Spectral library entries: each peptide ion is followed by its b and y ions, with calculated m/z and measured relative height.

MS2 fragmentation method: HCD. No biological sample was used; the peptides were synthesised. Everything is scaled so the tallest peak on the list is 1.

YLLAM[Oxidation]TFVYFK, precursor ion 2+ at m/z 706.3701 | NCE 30
  147.1128, 0.10 = y1
  277.1547, 1.00 = b2
  294.1812, 0.15 = y2
  390.2387, 0.15 = b3
  457.2445, 0.34 = y3
  461.2758, 0.02 = b4
  476.2359, 0.05 = y7²⁺
  511.7544, 0.04 = y8²⁺
  556.3130, 0.13 = y4
  568.2964, 0.10 = y9²⁺
  703.3813, 0.13 = y5
  804.4291, 0.25 = y6
  951.4645, 0.35 = y7
  1022.5016, 0.69 = y8
  1135.5856, 0.57 = y9
  1248.6697, 0.05 = y10

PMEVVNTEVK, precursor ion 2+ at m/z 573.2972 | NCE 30
  147.1128, 0.13 = y1
  229.1005, 0.45 = b2
  246.1812, 0.18 = y2
  358.1431, 0.40 = b3
  375.2238, 0.04 = y3
  457.2115, 0.19 = b4
  476.2715, 0.07 = y4
  524.7708, 0.02 = y9²⁺
  556.2800, 0.08 = b5
  590.3144, 0.20 = y5
  670.3229, 0.02 = b6
  689.3828, 0.39 = y6
  771.3705, 0.04 = b7
  788.4512, 0.36 = y7
  917.4938, 1.00 = y8
  999.4816, 0.01 = b9
  1048.5343, 0.52 = y9

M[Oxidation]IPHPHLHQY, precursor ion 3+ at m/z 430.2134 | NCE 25
  182.0812, 0.07 = y1
  261.1267, 0.21 = b2
  310.1397, 0.08 = y2
  349.1745, 0.01 = y5²⁺
  397.7008, 0.19 = y6²⁺
  447.1987, 0.07 = y3
  466.2303, 0.20 = y7²⁺
  490.2502, 0.09 = b8²⁺
  495.2384, 0.06 = b4
  514.7567, 1.00 = y8²⁺
  554.2795, 0.04 = b9²⁺
  560.2827, 0.04 = y4
  697.3416, 0.04 = y5
  729.3501, 0.01 = b6
  794.3944, 0.53 = y6
  842.4341, 0.02 = b7
  931.4533, 0.02 = y7

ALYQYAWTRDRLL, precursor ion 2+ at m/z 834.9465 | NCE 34
  185.1284, 0.67 = b2
  348.1918, 0.47 = b3
  401.2871, 1.00 = y3
  476.2504, 0.23 = b4
  516.3140, 0.32 = y4
  597.3250, 0.14 = y9²⁺
  639.3137, 0.14 = b5
  712.8571, 0.42 = b11²⁺
  742.8859, 0.35 = y11²⁺
  769.3992, 0.19 = b12²⁺
  959.5421, 0.14 = y7
  1268.6058, 0.47 = b10

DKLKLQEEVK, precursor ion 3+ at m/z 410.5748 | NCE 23
  147.1128, 0.15 = y1
  244.1292, 0.10 = b2
  246.1812, 0.37 = y2
  299.6998, 0.03 = b5²⁺
  357.2133, 0.06 = b3
  373.2082, 0.04 = y6²⁺
  375.2238, 0.02 = y3
  428.2504, 0.03 = b7²⁺
  437.2556, 0.18 = y7²⁺
  485.3082, 0.04 = b4
  492.7717, 0.37 = b8²⁺
  493.7977, 1.00 = y8²⁺
  504.2664, 0.09 = y4
  542.3058, 0.10 = b9²⁺
  557.8452, 0.05 = y9²⁺
  632.3250, 0.05 = y5
  745.4091, 0.09 = y6
  984.5360, 0.03 = b8

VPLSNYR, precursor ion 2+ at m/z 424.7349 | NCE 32
  175.1190, 0.06 = y1
  197.1284, 0.08 = b2
  338.1823, 0.04 = y2
  375.2007, 0.69 = y6²⁺
  452.2252, 0.06 = y3
  539.2573, 1.00 = y4
  652.3413, 0.99 = y5
  749.3940, 0.47 = y6